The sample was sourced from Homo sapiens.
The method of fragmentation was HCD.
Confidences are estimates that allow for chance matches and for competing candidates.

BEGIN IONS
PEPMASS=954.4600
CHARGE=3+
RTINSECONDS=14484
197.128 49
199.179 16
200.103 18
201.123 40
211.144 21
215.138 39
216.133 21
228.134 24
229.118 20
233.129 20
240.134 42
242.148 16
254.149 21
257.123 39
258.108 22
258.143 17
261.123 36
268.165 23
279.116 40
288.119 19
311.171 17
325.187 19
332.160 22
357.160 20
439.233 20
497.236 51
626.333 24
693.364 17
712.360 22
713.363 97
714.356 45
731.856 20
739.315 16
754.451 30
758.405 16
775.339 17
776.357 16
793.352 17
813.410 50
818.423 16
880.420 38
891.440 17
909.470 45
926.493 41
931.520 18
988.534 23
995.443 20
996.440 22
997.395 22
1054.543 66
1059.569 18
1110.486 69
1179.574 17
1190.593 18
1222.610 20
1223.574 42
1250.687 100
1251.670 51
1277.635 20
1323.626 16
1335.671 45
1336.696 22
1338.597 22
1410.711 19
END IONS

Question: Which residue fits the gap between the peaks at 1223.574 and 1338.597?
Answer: A residue mass of 115.027, that of aspartate (D), matches the observed gap of 115.023.

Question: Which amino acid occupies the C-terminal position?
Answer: It is phenylalanine (F).

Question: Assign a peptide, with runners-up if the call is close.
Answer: MFMSELSGNIIDIC(cam)PVGALTSKPYAF, 90%

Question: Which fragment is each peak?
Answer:
- 228.134: internal VGA
- 240.134: internal LSG-H2O
- 242.148: internal GAL
- 254.149: internal PVG
- 258.143: internal LSG
- 279.116: b2
- 325.187: internal PVGA
- 332.160: internal PYA
- 357.160: internal C(cam)PV
- 497.236: y4
- 712.360: y6
- 739.315: b6
- 813.410: y7
- 909.470: y8-NH3
- 926.493: y8
- 997.395: b9
- 1054.543: y10
- 1110.486: b10
- 1222.610: b23-H2O²⁺
- 1223.574: b11
- 1250.687: y12
- 1338.597: b12
- 1410.711: y13

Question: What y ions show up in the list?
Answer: y4, y6, y7, y8, y10, y12 and y13.